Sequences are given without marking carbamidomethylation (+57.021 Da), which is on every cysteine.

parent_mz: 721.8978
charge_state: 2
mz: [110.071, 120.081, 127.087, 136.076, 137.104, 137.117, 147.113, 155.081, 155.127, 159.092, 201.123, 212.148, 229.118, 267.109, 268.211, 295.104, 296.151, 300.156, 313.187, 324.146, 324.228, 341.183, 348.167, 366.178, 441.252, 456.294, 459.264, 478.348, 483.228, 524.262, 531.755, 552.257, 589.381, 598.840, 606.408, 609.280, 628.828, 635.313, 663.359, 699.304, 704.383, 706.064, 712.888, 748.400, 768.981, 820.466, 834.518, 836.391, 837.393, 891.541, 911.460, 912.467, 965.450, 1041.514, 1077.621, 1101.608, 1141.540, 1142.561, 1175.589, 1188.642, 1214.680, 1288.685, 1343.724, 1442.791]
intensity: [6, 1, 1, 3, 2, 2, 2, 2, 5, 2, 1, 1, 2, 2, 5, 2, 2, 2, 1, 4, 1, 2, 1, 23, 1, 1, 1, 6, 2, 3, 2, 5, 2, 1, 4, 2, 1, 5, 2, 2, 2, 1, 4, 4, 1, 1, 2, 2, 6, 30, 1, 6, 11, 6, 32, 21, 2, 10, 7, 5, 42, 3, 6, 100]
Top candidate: VEHWGLDQPLLK(+8.01)
Reliability: secure, 99%
Next best: none
Bond coverage: 10 of 11 | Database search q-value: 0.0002 | Source protein: HLA class II histocompatibility antigen, DP alpha 1 chain (HLA-DPA1, P20036) | Protein positions: 196-207 | Organism: Homo sapiens
Fragment assignments: y1 = 155.127, y2 = 268.211, y4 = 478.348, y5 = 606.408, y7 = 834.518, y8 = 891.541, y9 = 1077.621, y10 = 1214.680, y11 = 1343.724, b2 = 229.118, b3 = 366.178, b4 = 552.257, b5 = 609.280, b7 = 837.393, b8 = 965.450, b8 2+ = 483.228, b9 2+ = 531.755, b10 = 1175.589, y1-H2O = 137.117, y5-NH3 = 589.381, y10-H2O 2+ = 598.840, y11-H2O 2+ = 663.359, b3-H2O = 348.167, a2 = 201.123, a4 = 524.262, precursor-H2O 2+ = 712.888, precursor = 1442.791, internal EH = 267.109, internal HW-CO = 296.151, internal HW = 324.146, internal PLL = 324.228, H immonium = 110.071, W immonium = 159.092

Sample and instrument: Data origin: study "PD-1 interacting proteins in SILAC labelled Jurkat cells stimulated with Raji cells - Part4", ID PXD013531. Sample organism: Homo sapiens. The protease here was trypsin. The peptides were measured on Orbitrap Fusion Lumos. Peaks come from MaxQuant's processed lists, in which most multiply charged fragments are given as 1+.